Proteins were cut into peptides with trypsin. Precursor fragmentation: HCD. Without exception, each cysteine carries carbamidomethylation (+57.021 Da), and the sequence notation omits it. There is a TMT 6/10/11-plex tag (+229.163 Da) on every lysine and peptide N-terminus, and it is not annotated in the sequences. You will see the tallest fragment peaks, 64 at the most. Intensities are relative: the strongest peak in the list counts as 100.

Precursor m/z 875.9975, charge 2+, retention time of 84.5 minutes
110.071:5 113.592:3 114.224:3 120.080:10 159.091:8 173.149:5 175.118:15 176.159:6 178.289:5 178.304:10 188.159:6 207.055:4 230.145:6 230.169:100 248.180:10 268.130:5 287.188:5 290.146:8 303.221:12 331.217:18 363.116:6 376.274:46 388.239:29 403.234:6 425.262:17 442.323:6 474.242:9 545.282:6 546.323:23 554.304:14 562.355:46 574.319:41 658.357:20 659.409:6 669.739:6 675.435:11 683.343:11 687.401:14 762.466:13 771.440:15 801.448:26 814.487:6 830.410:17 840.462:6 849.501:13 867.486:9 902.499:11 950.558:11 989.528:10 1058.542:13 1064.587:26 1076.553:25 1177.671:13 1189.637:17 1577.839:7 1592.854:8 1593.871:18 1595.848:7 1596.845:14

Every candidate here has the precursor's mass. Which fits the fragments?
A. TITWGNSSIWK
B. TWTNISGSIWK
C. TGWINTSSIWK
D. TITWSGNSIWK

C
Per candidate, the matched b and y ions number 11 for A, 8 for B, 18 for C and 8 for D.

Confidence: 0.99
Peak labels: 159.091: immonium W | 230.169: cleaved tag | 303.221: a1 | 331.217: b1 | 376.274: y1 | 388.239: b2 | 425.262: y5²⁺ | 546.323: a3 | 562.355: y2 | 574.319: b3 | 659.409: a4 | 675.435: y3 | 687.401: b4 | 762.466: y4 | 801.448: b5 | 849.501: y5 | 867.486: precursor-NH3²⁺ | 902.499: b6 | 950.558: y6 | 989.528: b7 | 1058.542: b8-H2O | 1064.587: y7 | 1076.553: b8 | 1177.671: y8 | 1189.637: b9